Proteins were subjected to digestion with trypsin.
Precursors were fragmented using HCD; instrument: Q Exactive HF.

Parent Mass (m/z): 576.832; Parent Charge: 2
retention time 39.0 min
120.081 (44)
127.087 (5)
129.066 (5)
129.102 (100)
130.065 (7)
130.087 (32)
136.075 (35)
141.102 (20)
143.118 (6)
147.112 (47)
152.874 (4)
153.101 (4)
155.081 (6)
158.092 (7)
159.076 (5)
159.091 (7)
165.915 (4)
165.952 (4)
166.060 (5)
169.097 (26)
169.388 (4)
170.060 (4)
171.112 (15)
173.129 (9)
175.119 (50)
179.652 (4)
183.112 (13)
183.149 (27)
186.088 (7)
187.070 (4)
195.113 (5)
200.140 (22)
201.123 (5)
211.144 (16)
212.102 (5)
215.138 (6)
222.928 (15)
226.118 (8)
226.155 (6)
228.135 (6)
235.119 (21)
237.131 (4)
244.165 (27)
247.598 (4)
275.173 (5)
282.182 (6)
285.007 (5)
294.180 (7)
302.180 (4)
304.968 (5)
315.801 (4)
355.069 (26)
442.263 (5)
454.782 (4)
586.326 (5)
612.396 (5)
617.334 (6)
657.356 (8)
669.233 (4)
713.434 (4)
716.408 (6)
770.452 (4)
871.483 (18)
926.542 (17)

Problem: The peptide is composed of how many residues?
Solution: Residue count: 12.

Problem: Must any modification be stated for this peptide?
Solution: None to report.

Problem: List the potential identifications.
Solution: APLTLAGSPTPK
Confidence: near certain, 99%

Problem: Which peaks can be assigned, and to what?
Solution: 129.102 -> y1-H2O+, 130.087 -> y1-NH3+, 141.102 -> a2+, 147.112 -> y1+, 169.097 -> b2+, 226.155 -> y2-H2O+, 244.165 -> y2+, 282.182 -> b3+, 442.263 -> y4+, 586.326 -> y6+, 657.356 -> y7+, 770.452 -> y8+, 871.483 -> y9+